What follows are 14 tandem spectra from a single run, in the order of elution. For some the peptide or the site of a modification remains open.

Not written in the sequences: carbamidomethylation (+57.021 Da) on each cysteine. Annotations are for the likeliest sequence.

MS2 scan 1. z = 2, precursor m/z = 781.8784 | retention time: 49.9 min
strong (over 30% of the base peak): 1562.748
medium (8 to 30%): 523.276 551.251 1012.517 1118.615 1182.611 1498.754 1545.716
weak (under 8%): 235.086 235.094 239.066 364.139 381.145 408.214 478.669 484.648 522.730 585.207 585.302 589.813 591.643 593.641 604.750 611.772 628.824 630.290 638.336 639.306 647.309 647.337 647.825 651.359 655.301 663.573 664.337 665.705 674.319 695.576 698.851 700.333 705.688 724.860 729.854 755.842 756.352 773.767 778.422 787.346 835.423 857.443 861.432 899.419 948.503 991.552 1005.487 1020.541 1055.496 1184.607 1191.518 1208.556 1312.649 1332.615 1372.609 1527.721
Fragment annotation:
m/z 639.306: y5
m/z 899.419: y7 +LM(+15.99)
m/z 1012.517: y8 +L
m/z 1182.611: y10 +GL
m/z 724.860: y12++ +HE
m/z 381.145: b3 +NHE
m/z 551.251: b5 +GL
m/z 664.337: b6 +L
m/z 835.423: y7-CH4SO
m/z 948.503: y8-CH4SO
m/z 1118.615: y10-CH4SO
m/z 647.337: y11-H2O++
m/z 647.825: y11-NH3++
m/z 235.086: b2-NH3
m/z 647.309: b6-NH3
m/z 1562.748: precursor
Assignment: NHEGLLLM(+15.99)DTTFR
ID confidence: 90%

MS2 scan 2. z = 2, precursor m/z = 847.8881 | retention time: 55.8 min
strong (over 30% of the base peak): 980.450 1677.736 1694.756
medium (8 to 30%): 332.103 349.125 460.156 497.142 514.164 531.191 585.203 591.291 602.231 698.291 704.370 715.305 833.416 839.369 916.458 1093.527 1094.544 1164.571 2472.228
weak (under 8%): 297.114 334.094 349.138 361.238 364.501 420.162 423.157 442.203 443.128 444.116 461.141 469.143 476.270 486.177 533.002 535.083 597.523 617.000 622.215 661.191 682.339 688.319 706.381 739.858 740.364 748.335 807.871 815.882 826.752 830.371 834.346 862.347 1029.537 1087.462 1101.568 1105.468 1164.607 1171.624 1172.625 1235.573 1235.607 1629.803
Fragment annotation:
m/z 361.238: y3 +TLK
m/z 476.270: y4 +D
m/z 591.291: y5 +D
m/z 704.370: y6 +L
m/z 833.416: y7 +E
m/z 980.450: y8 +M(+15.99)
m/z 1093.527: y9 +I
m/z 1164.571: y10 +A
m/z 1235.607: y11 +A
m/z 682.339: y12++ +Q
m/z 332.103: b3 +CGN
m/z 460.156: b4 +Q
m/z 531.191: b5 +A
m/z 602.231: b6 +A
m/z 715.305: b7 +I
m/z 862.347: b8 +M(+15.99)
m/z 916.458: y8-CH4SO
m/z 1029.537: y9-CH4SO
m/z 443.128: b4-NH3
m/z 514.164: b5-NH3
m/z 585.203: b6-NH3
m/z 698.291: b7-NH3
m/z 834.346: a8
m/z 815.882: precursor-CH4SO++
m/z 839.369: precursor-NH3++
m/z 1694.756: precursor
Assignment: CGNQAAIM(+15.99)ELDDTLK
ID confidence: 99%

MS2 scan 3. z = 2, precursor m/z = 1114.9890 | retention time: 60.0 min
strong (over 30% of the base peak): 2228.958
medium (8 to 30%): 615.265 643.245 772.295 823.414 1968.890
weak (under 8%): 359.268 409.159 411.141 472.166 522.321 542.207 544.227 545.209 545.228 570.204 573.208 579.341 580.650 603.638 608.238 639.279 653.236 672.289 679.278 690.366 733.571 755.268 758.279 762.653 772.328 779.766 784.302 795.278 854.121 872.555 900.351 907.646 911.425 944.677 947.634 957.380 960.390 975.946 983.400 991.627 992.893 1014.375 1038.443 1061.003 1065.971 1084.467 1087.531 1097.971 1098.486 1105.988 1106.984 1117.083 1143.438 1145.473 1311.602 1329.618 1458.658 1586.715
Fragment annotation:
m/z 359.268: y3 +LVK
m/z 522.321: y4 +Y
m/z 579.341: y5 +G
m/z 823.414: y7 +DE
m/z 1087.531: y9 +TY
m/z 1329.618: y12 +GGQ
m/z 1586.715: y14 +EQ
m/z 409.159: b3 +TCF
m/z 643.245: b5 +YA
m/z 772.295: b6 +E
m/z 900.351: b7 +Q
m/z 957.380: b8 +G
m/z 1014.375: b9 +G
m/z 690.366: y6-H2O
m/z 1311.602: y12-H2O
m/z 975.946: y17-NH3++
m/z 1105.988: precursor-H2O++
m/z 2228.958: precursor
m/z 542.207: int(CFYA)
Assignment: TCFYAEQGGQTYDEGYLVK
ID confidence: 99%

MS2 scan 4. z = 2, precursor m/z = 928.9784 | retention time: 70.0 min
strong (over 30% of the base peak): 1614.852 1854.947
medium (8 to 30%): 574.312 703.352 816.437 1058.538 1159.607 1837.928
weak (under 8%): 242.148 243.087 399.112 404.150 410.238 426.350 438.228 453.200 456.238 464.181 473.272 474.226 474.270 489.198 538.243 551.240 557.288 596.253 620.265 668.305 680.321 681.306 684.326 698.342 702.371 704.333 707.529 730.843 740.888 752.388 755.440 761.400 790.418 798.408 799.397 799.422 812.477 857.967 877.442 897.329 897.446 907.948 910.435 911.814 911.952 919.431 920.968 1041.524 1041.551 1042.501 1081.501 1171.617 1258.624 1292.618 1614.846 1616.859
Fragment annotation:
m/z 473.272: y5
m/z 574.312: y6 +T
m/z 703.352: y7 +E
m/z 816.437: y8 +L
m/z 1159.607: y11 +TEI
m/z 1614.852: y16
m/z 698.342: b7
m/z 799.397: b8 +T
m/z 1041.524: b10 +EI
m/z 456.238: y5-NH3
m/z 557.288: y6-NH3
m/z 799.422: y8-NH3
m/z 1041.551: y10-NH3
m/z 680.321: b7-H2O
m/z 681.306: b7-NH3
m/z 910.435: b9-H2O
Assignment: NQPGSTLTEILETPASAK
ID confidence: 90%

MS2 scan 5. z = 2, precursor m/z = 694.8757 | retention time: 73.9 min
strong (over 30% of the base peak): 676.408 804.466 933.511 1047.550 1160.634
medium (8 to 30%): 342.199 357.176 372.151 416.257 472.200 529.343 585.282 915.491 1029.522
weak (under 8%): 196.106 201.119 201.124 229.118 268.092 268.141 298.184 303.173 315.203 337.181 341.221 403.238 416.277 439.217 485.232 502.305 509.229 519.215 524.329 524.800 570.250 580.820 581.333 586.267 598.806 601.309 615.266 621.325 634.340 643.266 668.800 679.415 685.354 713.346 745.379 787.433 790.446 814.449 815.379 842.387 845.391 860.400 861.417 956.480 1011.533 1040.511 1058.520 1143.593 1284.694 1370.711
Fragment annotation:
m/z 303.173: y2 +QR
m/z 416.257: y3 +L
m/z 529.343: y4 +L
m/z 676.408: y5 +F
m/z 804.466: y6 +Q
m/z 933.511: y7 +E
m/z 1047.550: y8 +N
m/z 1160.634: y9 +I
m/z 580.820: y9++
m/z 229.118: b2 +DI
m/z 342.199: b3 +I
m/z 585.282: b5 +NE
m/z 713.346: b6 +Q
m/z 860.400: b7 +F
m/z 787.433: y6-NH3
m/z 915.491: y7-H2O
m/z 1143.593: y9-NH3
m/z 439.217: b4-NH3
m/z 842.387: b7-H2O
m/z 201.124: a2
m/z 357.176: int(INE)
m/z 372.151: int(NEQ)
m/z 485.232: int(INEQ)
m/z 519.215: int(NEQF)
Assignment: DIINEQFLLQR
ID confidence: 99%

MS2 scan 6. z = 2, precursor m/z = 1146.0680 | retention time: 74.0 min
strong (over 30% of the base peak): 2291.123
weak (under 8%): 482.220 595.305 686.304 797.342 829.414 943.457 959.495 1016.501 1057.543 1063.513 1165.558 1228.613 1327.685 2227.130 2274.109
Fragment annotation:
m/z 482.220: y4
m/z 595.305: y5 +I
m/z 829.414: y7 +PH
m/z 943.457: y8 +N
m/z 1228.613: y11 +TAL
m/z 1327.685: y12 +V
m/z 1063.513: b9
m/z 2291.123: precursor
Assignment: LM(+15.99)NESLM(+15.99)LVTALNPHIGYDK
ID confidence: 90%

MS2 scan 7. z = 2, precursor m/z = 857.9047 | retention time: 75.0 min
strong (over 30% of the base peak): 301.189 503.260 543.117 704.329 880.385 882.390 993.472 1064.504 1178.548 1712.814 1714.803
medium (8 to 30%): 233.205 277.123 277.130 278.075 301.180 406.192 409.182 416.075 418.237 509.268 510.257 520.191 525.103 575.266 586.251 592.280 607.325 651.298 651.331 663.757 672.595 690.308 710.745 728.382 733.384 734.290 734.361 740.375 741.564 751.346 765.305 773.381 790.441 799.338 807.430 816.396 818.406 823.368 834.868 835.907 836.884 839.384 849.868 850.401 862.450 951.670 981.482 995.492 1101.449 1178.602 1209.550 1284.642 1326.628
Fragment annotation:
m/z 503.260: y4
m/z 751.346: y6 +TM(+15.99)
m/z 880.385: y7 +E
m/z 993.472: y8 +I
m/z 1064.504: y9 +A
m/z 1178.548: y10 +N
m/z 277.123: b2 +EF
m/z 704.329: b6-H2O
m/z 818.406: b7-NH3
m/z 1714.803: precursor
Assignment: EFLFNAIETM(+15.99)PCVK
ID confidence: 99%

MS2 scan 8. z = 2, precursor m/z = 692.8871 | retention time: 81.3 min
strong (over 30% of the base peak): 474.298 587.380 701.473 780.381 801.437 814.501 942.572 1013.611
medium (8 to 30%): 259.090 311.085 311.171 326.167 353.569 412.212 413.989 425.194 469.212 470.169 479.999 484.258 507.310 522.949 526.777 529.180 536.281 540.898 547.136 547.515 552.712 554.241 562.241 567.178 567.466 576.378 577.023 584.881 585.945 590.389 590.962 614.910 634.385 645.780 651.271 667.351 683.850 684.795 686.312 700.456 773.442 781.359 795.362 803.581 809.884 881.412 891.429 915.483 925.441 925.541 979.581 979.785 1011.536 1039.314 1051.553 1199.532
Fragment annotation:
m/z 474.298: y4
m/z 587.380: y5 +L
m/z 700.456: y6 +I
m/z 814.501: y7 +N
m/z 942.572: y8 +Q
m/z 1013.611: y9 +A
m/z 507.310: y9++
m/z 259.090: b2 +EE
m/z 925.541: y8-NH3
m/z 425.194: b4-H2O
m/z 554.241: b5-NH3
m/z 780.381: b7-H2O
m/z 781.359: b7-NH3
Assignment: EEIAQNILSLVR
ID confidence: 99%

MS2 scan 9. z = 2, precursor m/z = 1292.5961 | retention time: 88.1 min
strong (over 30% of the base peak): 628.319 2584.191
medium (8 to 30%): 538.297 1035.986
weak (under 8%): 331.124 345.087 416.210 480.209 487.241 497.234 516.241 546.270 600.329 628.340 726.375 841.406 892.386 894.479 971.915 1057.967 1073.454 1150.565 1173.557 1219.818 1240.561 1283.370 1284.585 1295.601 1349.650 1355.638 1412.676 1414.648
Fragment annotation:
m/z 538.297: y4
m/z 894.479: y7 +WGL
m/z 1355.638: y11
m/z 331.124: b3 +SDQ
m/z 497.234: b5-H2O
m/z 2584.191: precursor
Assignment: SDQIALPDFNAGAM(+15.99)ENWGLVTYR
ID confidence: 90%

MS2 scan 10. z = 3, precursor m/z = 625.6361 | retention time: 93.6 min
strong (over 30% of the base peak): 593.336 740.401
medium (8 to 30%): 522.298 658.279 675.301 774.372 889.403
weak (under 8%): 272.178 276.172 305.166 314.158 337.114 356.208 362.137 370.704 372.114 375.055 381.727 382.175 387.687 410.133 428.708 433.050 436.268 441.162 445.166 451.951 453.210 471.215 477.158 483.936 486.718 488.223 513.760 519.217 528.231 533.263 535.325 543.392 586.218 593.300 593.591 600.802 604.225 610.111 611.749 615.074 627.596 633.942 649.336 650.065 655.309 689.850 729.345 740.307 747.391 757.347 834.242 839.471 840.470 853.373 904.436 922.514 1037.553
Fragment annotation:
m/z 522.298: y4
m/z 593.336: y5 +A
m/z 740.401: y6 +F
m/z 370.704: y6++
m/z 839.471: y7 +V
m/z 600.802: y10++ +VDM(+15.99)
m/z 675.301: b6
m/z 774.372: b7 +V
m/z 889.403: b8 +D
m/z 658.279: b6-NH3
m/z 757.347: b7-NH3
m/z 276.172: a3
m/z 362.137: int(VDM(+15.99))
m/z 453.210: int(FASF)
m/z 471.215: int(VEQN)
Assignment: FGVEQNVDM(+15.99)VFASFIR
ID confidence: 90%

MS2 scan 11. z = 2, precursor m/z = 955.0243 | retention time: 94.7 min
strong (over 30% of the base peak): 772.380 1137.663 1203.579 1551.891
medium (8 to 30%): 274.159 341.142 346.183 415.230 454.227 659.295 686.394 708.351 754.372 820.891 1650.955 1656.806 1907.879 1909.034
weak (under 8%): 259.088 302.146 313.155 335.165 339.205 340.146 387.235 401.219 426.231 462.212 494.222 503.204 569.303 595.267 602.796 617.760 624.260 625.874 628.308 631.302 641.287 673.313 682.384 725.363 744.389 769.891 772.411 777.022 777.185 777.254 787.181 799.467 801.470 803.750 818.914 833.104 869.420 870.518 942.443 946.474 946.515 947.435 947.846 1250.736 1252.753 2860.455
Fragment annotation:
m/z 346.183: y3 +GNR
m/z 686.394: y6 +LQV
m/z 799.467: y7 +I
m/z 870.518: y8 +A
m/z 1137.663: y11 +PGL
m/z 1250.736: y12 +I
m/z 625.874: y12++
m/z 1551.891: y15 +PGF
m/z 1650.955: y16 +V
m/z 259.088: b2 +EE
m/z 659.295: b6
m/z 772.380: b7 +I
m/z 869.420: b8 +P
m/z 340.146: b3-H2O
m/z 494.222: b5-H2O
m/z 641.287: b6-H2O
m/z 754.372: b7-H2O
m/z 631.302: a6
m/z 744.389: a7
m/z 946.515: precursor-NH3++
m/z 1909.034: precursor
m/z 302.146: int(PGF)
m/z 415.230: int(PGFI)
m/z 569.303: int(PGFIPG)
Assignment: EEVPGFIPGLAILQVGNR
ID confidence: 90%

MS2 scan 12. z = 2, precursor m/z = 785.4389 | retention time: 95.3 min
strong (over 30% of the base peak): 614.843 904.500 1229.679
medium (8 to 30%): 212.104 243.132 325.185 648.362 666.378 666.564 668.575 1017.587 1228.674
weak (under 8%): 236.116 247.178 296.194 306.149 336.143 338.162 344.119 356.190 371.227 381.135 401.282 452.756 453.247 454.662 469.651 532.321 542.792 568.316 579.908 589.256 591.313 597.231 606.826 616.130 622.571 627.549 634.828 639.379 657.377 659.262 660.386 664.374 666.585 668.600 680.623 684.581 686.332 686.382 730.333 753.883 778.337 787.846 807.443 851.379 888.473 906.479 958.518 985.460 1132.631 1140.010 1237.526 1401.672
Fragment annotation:
m/z 401.282: y3 +LLR
m/z 532.321: y4 +M
m/z 660.386: y5 +Q
m/z 807.443: y6 +F
m/z 904.500: y7 +P
m/z 452.756: y7++
m/z 1017.587: y8 +I
m/z 1228.674: y10 +PN
m/z 614.843: y10++
m/z 664.374: y11++ +V
m/z 243.132: b2 +EL
m/z 666.378: b6
m/z 648.362: b6-H2O
m/z 325.185: int(PNI)
m/z 1229.679: y10 isotope
Assignment: ELVPNIPFQMLLR
ID confidence: 99%

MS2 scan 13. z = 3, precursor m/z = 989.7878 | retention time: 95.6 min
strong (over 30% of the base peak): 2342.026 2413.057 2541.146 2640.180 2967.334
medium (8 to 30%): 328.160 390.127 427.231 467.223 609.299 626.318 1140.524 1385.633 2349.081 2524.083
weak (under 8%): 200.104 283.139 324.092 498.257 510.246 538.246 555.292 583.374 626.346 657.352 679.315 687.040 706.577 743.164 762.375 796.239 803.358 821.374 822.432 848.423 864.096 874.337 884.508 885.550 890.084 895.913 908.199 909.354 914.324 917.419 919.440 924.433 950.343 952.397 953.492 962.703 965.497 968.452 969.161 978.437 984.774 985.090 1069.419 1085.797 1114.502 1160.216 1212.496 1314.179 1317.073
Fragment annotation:
m/z 952.397: y15++
m/z 2342.026: y19
m/z 2413.057: y20 +A
m/z 2541.146: y21 +Q
m/z 2640.180: y22 +V
m/z 200.104: b2 +AQ
m/z 328.160: b3 +Q
m/z 427.231: b4 +V
m/z 555.292: b5 +Q
m/z 626.318: b6 +A
m/z 822.432: b8 +PV
m/z 1114.502: y18-NH3++
m/z 2349.081: y20-CH4SO
m/z 2524.083: y21-NH3
m/z 609.299: b6-NH3
m/z 968.452: precursor-CH4SO+++
m/z 2967.334: precursor
Assignment: AQQVQAPVELFSDWLM(+15.99)TGHACEFMR
ID confidence: 70%
Alternative assignments: AQQVQAPVELFSDWLMTGHACEFM(+15.99)R, 15%
Localization is not certain.

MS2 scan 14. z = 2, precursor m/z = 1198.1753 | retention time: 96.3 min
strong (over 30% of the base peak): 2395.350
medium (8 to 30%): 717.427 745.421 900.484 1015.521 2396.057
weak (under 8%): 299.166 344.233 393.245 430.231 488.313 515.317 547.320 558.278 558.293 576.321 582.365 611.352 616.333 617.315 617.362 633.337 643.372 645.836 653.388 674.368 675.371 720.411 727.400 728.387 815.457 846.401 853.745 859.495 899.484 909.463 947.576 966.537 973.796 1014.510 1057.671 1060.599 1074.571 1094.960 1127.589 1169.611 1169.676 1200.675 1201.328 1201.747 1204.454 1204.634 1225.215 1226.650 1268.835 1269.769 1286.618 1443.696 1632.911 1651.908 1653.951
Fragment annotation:
m/z 488.313: y4
m/z 617.362: y5 +E
m/z 674.368: y6 +G
m/z 899.484: y8 +PQ
m/z 1014.510: y9 +D
m/z 1127.589: y10 +L
m/z 1226.650: y11 +V
m/z 745.421: b7
m/z 1169.676: b11
m/z 1632.911: y15-H2O
m/z 966.537: y18-NH3++
m/z 558.293: b5-NH3
m/z 727.400: b7-H2O
m/z 728.387: b7-NH3
Assignment: LYGIQGIPTLIVLDPQGEVITR
ID confidence: 90%

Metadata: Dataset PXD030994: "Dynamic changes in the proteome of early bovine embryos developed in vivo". The sample was sourced from Bos taurus. Conditions of this sample: strain: Holstein (donor dams); material: pooled embryos; setting: developed in vivo; time: blastocyst. Protease used: trypsin. MS instrument: timsTOF Pro.